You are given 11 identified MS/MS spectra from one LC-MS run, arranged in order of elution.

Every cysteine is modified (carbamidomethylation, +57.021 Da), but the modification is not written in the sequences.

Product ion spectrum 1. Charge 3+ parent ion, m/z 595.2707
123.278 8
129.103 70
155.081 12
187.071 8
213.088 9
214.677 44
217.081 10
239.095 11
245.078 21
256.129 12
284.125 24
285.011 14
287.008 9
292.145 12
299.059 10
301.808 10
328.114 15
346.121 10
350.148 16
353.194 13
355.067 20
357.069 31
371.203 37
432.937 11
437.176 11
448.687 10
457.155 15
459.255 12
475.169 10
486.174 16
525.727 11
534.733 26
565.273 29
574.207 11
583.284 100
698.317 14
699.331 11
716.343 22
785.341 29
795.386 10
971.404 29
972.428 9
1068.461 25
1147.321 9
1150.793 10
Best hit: LKDETEPGESDPDHSK, probability 0.90
Elemental formula: C73H114N20O32
Bond coverage: 5 of 15
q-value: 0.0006
Order not fixed by the main ion series: L1-E6, G8-E9, S10-D11, P12-D13, H14-K16
Fragment matches: [(371.203, "y3"), (583.284, "y5"), (292.145, "y5++"), (785.341, "y7"), (971.404, "y9"), (1068.461, "y10"), (534.733, "y10++"), (716.343, "b6"), (129.103, "y1-H2O"), (353.194, "y3-H2O"), (565.273, "y5-H2O"), (448.687, "y8-H2O++"), (525.727, "y10-H2O++"), (795.386, "b7-H2O"), (155.081, "int PG"), (187.071, "int GE"), (213.088, "int DP"), (217.081, "int ES"), (245.078, "int DE"), (284.125, "int EPG"), (328.114, "int DPD"), (346.121, "int DET"), (350.148, "int PDH"), (437.176, "int PDHS"), (475.169, "int DETE")]

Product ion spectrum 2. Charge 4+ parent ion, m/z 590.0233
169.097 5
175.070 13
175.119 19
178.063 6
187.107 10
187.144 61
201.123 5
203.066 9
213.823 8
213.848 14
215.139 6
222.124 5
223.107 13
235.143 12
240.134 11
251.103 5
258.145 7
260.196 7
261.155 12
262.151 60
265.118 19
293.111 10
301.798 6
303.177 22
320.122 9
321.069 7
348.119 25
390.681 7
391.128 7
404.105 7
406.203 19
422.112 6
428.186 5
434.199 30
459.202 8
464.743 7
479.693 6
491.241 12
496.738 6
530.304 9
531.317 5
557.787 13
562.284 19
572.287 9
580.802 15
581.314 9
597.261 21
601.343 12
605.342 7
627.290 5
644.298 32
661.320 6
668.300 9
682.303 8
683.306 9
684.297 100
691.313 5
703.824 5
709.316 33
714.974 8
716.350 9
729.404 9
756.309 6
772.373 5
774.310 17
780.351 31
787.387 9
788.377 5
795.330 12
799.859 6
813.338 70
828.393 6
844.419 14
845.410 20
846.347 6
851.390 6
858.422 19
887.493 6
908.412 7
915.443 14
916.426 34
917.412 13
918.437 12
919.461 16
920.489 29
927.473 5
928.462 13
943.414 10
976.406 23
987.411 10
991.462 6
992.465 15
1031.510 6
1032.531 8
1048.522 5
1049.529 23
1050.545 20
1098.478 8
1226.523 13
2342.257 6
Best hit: TIGAEASEARPNDAGHASTDSGSR, probability 0.90
Elemental formula: C92H149N33O40
Bond coverage: 9 of 23
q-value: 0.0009
Order not fixed by the main ion series: T1-I2, G3-E5, A6-E8, A9-G15, S18-D20, S21-G22
Fragment matches: [(175.119, "y1"), (262.151, "y2"), (406.203, "y4"), (709.316, "y7"), (780.351, "y8"), (390.681, "y8++"), (917.412, "y9"), (459.202, "y9++"), (799.859, "y16++"), (943.414, "y19++"), (714.974, "y22+++"), (215.139, "b2"), (691.313, "y7-H2O"), (187.144, "a2")]

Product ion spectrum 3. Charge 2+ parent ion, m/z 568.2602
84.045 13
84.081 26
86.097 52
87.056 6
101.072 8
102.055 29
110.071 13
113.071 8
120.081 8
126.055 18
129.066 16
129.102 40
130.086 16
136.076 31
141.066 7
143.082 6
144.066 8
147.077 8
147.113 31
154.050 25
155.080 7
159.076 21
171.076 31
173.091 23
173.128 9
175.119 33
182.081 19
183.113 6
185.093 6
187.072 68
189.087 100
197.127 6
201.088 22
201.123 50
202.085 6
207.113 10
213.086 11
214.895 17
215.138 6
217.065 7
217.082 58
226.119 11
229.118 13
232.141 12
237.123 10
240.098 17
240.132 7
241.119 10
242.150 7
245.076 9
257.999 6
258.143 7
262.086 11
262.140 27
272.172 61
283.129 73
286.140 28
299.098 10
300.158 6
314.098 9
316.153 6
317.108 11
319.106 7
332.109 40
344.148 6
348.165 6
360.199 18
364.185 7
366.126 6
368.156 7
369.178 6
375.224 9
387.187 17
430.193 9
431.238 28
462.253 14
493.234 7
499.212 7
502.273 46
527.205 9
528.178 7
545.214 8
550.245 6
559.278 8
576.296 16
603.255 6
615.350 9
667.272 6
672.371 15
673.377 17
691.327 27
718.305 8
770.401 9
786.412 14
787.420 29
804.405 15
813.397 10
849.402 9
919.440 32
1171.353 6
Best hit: SEDLDNSIDK, probability 0.99
Elemental formula: C45H74N12O22
Bond coverage: 8 of 9
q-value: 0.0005
Order not fixed by the main ion series: S1-E2
Fragment matches: [(147.113, "y1"), (262.140, "y2"), (375.224, "y3"), (462.253, "y4"), (576.296, "y5"), (691.327, "y6"), (804.405, "y7"), (919.440, "y8"), (217.082, "b2"), (332.109, "b3"), (129.102, "y1-H2O"), (130.086, "y1-NH3"), (559.278, "y5-NH3"), (314.098, "b3-H2O"), (189.087, "a2"), (299.098, "int DNS-H2O"), (317.108, "int DNS"), (344.148, "int DLD"), (430.193, "int LDNS"), (84.045, "immonium E-H2O"), (84.081, "immonium K-NH3"), (86.097, "immonium L/I"), (87.056, "immonium N"), (102.055, "immonium E")]

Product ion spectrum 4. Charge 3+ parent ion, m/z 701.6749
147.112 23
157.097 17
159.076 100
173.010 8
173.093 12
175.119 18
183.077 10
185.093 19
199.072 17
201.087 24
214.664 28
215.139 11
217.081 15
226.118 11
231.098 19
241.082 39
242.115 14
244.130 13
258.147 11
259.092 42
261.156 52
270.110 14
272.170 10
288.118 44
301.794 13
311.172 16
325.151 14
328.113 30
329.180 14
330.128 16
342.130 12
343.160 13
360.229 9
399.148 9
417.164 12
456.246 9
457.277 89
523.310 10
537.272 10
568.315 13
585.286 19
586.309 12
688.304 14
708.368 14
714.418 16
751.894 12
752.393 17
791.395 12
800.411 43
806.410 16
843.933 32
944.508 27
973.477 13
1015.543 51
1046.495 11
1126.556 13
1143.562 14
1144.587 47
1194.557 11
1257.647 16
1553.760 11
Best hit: SAEESPSGTLEATEKEPVNK, probability 0.99
Elemental formula: C87H143N23O37
Bond coverage: 16 of 19
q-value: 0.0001
Order not fixed by the main ion series: S1-A2, G8-T9, T13-E14
Fragment matches: [(147.112, "y1"), (261.156, "y2"), (360.229, "y3"), (457.277, "y4"), (586.309, "y5"), (714.418, "y6"), (944.508, "y8"), (1015.543, "y9"), (1144.587, "y10"), (1257.647, "y11"), (708.368, "y13++"), (751.894, "y14++"), (800.411, "y15++"), (843.933, "y16++"), (159.076, "b2"), (288.118, "b3"), (417.164, "b4"), (244.130, "y2-NH3"), (568.315, "y5-H2O"), (1126.556, "y10-H2O"), (791.395, "y15-H2O++"), (270.110, "b3-H2O"), (399.148, "b4-H2O"), (157.097, "int SP-CO"), (173.093, "int AT"), (183.077, "int AE-H2O"), (185.093, "int SP"), (199.072, "int ES-H2O"), (201.087, "int AE"), (215.139, "int TL"), (217.081, "int ES"), (231.098, "int TE"), (241.082, "int EE-H2O"), (242.115, "int PSG"), (258.147, "int EK"), (259.092, "int EE"), (311.172, "int PVN"), (330.128, "int AEE"), (343.160, "int PSGT"), (456.246, "int PSGTL"), (585.286, "int PSGTLE"), (752.393, "y14++ isotope")]

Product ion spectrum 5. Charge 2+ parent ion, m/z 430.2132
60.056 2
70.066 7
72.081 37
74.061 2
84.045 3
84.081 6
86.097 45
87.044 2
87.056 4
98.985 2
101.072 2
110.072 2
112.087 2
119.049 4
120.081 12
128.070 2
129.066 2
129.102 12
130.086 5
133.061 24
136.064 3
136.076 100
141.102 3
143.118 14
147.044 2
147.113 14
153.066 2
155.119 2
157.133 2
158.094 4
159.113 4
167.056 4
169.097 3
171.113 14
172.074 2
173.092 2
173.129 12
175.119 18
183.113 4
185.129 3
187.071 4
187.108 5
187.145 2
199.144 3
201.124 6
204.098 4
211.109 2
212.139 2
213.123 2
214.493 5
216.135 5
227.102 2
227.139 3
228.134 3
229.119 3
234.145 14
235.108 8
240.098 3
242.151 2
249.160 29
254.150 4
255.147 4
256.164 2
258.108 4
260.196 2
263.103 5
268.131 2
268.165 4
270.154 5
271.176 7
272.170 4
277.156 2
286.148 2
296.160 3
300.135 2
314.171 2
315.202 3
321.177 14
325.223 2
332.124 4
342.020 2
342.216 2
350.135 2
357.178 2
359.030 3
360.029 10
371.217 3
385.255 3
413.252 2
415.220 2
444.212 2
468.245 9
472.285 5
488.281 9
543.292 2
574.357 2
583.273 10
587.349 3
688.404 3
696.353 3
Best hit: YLDFSSK, probability 0.99
Elemental formula: C40H58N8O13
Bond coverage: 6 of 6
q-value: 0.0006
Order not fixed by the main ion series: none
Fragment matches: [(147.113, "y1"), (234.145, "y2"), (321.177, "y3"), (468.245, "y4"), (583.273, "y5"), (696.353, "y6"), (277.156, "b2"), (129.102, "y1-H2O"), (130.086, "y1-NH3"), (216.135, "y2-H2O"), (249.160, "a2"), (201.124, "int LD-CO"), (229.119, "int LD"), (235.108, "int FS"), (263.103, "int DF"), (332.124, "int DFS-H2O"), (350.135, "int DFS"), (84.081, "immonium K-NH3"), (86.097, "immonium L/I"), (120.081, "immonium F"), (136.076, "immonium Y")]

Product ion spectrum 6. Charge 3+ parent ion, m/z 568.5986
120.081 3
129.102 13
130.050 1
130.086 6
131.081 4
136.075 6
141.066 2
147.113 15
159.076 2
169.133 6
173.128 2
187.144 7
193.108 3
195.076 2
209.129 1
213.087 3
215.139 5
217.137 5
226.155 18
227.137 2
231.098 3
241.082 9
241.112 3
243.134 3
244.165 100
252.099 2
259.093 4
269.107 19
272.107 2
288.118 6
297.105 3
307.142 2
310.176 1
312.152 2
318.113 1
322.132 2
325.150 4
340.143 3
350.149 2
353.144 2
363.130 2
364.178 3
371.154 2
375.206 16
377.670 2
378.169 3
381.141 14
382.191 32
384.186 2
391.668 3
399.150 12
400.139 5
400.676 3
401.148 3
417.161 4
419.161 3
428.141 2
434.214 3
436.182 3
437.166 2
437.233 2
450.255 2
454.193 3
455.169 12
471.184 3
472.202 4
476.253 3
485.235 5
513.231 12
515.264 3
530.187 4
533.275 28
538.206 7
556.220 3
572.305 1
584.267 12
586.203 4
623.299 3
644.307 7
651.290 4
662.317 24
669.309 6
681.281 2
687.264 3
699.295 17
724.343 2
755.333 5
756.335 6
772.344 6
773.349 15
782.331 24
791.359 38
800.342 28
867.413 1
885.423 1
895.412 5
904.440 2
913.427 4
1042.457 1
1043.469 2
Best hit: LMHMADTIEEGTMPK, probability 0.99
Elemental formula: C71H118N18O24S3
Bond coverage: 12 of 14
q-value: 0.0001
Order not fixed by the main ion series: L1-H3
Fragment matches: [(147.113, "y1"), (244.165, "y2"), (375.206, "y3"), (476.253, "y4"), (533.275, "y5"), (662.317, "y6"), (791.359, "y7"), (904.440, "y8"), (382.191, "b3"), (513.231, "b4"), (584.267, "b5"), (699.295, "b6"), (350.149, "b6++"), (800.342, "b7"), (400.676, "b7++"), (913.427, "b8"), (129.102, "y1-H2O"), (130.086, "y1-NH3"), (226.155, "y2-H2O"), (227.137, "y2-NH3"), (515.264, "y5-H2O"), (644.307, "y6-H2O"), (773.349, "y7-H2O"), (364.178, "b3-H2O"), (681.281, "b6-H2O"), (782.331, "b7-H2O"), (391.668, "b7-H2O++"), (895.412, "b8-H2O"), (217.137, "a2"), (485.235, "a4"), (772.344, "a7"), (131.081, "int GT-CO"), (141.066, "int GT-H2O"), (159.076, "int GT"), (187.144, "int TI-CO"), (215.139, "int TI"), (231.098, "int EE-CO"), (241.082, "int EE-H2O"), (241.112, "int MH-CO"), (243.134, "int IE"), (259.093, "int EE"), (269.107, "int MH"), (288.118, "int ADT"), (318.113, "int MAD"), (340.143, "int HMA"), (417.161, "int EEGT"), (419.161, "int MADT"), (455.169, "int HMAD"), (471.184, "int MHMA")]

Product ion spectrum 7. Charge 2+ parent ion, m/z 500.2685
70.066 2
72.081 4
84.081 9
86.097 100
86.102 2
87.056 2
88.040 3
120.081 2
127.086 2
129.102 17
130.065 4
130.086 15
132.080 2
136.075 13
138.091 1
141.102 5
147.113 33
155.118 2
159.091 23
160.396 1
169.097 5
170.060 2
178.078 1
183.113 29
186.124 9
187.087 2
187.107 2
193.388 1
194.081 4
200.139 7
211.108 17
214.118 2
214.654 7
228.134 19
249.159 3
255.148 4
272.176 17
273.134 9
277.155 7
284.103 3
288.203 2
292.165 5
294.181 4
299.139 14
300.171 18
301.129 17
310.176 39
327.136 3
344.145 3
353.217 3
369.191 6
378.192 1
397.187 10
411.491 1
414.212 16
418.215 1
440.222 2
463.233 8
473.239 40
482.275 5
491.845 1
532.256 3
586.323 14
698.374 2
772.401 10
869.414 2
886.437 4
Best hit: LNWIYYK, probability 0.99
Elemental formula: C51H70N10O11
Bond coverage: 6 of 6
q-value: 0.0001
Order not fixed by the main ion series: none
Fragment matches: [(147.113, "y1"), (310.176, "y2"), (473.239, "y3"), (586.323, "y4"), (772.401, "y5"), (886.437, "y6"), (228.134, "b2"), (414.212, "b3"), (129.102, "y1-H2O"), (130.086, "y1-NH3"), (292.165, "y2-H2O"), (378.192, "y5-NH3++"), (869.414, "y6-NH3"), (211.108, "b2-NH3"), (397.187, "b3-NH3"), (200.139, "a2"), (249.159, "int IY-CO"), (272.176, "int WI-CO"), (273.134, "int NW-CO"), (277.155, "int IY"), (299.139, "int YY-CO"), (300.171, "int WI"), (301.129, "int NW"), (327.136, "int YY"), (463.233, "int WIY"), (84.081, "immonium K-NH3"), (86.097, "immonium L/I"), (87.056, "immonium N"), (136.075, "immonium Y"), (159.091, "immonium W")]

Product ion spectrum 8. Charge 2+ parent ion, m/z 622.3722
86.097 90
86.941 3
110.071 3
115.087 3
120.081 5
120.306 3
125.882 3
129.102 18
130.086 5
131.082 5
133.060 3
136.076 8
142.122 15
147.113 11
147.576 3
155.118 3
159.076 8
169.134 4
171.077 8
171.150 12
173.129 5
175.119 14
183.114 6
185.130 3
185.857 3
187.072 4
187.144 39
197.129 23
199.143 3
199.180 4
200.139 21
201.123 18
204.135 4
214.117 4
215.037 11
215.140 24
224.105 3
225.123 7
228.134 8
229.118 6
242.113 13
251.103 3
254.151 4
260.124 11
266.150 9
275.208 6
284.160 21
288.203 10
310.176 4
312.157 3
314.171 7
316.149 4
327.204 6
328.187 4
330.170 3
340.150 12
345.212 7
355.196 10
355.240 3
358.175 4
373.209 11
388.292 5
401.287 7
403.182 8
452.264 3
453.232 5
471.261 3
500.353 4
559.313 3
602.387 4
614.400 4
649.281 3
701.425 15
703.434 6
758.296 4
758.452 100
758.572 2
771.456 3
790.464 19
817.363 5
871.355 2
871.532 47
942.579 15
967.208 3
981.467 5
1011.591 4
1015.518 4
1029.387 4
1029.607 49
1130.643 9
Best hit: ITSALGSNVLLR, probability 0.99
Elemental formula: C54H98N16O17
Bond coverage: 11 of 11
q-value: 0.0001
Order not fixed by the main ion series: none
Fragment matches: [(175.119, "y1"), (288.203, "y2"), (401.287, "y3"), (500.353, "y4"), (614.400, "y5"), (701.425, "y6"), (758.452, "y7"), (871.532, "y8"), (942.579, "y9"), (1029.607, "y10"), (1130.643, "y11"), (215.140, "b2"), (373.209, "b4"), (1011.591, "y10-H2O"), (197.129, "b2-H2O"), (284.160, "b3-H2O"), (355.196, "b4-H2O"), (187.144, "a2"), (345.212, "a4"), (131.082, "int SA-CO"), (159.076, "int SA"), (185.130, "int AL"), (214.117, "int NV"), (242.113, "int TSA-H2O"), (260.124, "int TSA"), (327.204, "int NVL"), (358.175, "int GSNV"), (86.097, "immonium L/I")]

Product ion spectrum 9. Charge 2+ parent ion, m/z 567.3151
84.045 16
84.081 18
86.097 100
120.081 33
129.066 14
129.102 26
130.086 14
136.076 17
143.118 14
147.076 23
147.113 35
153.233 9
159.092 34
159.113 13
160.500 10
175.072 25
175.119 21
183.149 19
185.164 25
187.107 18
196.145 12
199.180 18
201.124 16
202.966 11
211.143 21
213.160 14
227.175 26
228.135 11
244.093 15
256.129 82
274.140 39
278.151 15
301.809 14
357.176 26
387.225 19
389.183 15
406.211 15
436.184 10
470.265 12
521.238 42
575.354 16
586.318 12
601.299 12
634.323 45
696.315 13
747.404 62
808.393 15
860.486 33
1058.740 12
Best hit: SSVLLLDQMK, probability 0.99
Elemental formula: C49H88N12O16S
Bond coverage: 8 of 9
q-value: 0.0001
Order not fixed by the main ion series: none
Fragment matches: [(147.113, "y1"), (278.151, "y2"), (406.211, "y3"), (521.238, "y4"), (634.323, "y5"), (747.404, "y6"), (860.486, "y7"), (175.072, "b2"), (274.140, "b3"), (387.225, "b4"), (129.102, "y1-H2O"), (130.086, "y1-NH3"), (389.183, "y3-NH3"), (256.129, "b3-H2O"), (147.076, "a2"), (159.113, "int SV-CO"), (185.164, "int VL-CO"), (187.107, "int SV"), (199.180, "int LL-CO"), (213.160, "int VL"), (227.175, "int LL"), (244.093, "int DQ"), (357.176, "int LDQ"), (84.045, "immonium Q-NH3"), (84.081, "immonium K-NH3"), (86.097, "immonium L/I")]

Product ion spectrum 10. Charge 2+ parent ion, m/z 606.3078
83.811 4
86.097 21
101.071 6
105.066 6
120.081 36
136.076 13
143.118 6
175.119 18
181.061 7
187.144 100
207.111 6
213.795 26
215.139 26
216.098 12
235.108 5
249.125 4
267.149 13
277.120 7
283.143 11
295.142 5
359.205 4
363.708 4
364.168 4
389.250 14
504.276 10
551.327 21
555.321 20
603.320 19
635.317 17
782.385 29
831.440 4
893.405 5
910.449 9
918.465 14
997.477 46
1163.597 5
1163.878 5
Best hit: TLSQFMDTLR, probability 0.99
Elemental formula: C52H86N14O17S
Bond coverage: 7 of 9
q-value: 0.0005
Order not fixed by the main ion series: T1-L2, T8-L9
Fragment matches: [(175.119, "y1"), (389.250, "y3"), (504.276, "y4"), (635.317, "y5"), (782.385, "y6"), (910.449, "y7"), (997.477, "y8"), (215.139, "b2"), (187.144, "a2"), (216.098, "int SQ"), (86.097, "immonium L/I"), (101.071, "immonium Q"), (120.081, "immonium F")]

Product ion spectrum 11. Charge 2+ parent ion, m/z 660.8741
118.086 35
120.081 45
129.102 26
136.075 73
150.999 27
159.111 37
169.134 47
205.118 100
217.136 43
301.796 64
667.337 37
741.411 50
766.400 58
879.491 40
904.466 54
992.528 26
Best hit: KQIEELYLVSV, probability 0.90
Elemental formula: C61H101N13O19
Bond coverage: 4 of 10
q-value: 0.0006
Order not fixed by the main ion series: K1-L6, L8-V9
Fragment matches: [(118.086, "y1"), (205.118, "y2"), (741.411, "b6"), (904.466, "b7"), (136.075, "immonium Y")]

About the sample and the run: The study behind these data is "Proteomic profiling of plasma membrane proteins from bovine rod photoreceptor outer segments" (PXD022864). The study covers Bos taurus and Mus musculus. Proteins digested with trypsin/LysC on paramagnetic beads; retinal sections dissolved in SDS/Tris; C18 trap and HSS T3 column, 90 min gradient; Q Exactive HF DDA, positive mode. Conditions of this sample: material: retina serial section; section number: 6. enzyme=trypsin. The peptide ions were fragmented by HCD; the mass spectrometer was Q Exactive HF.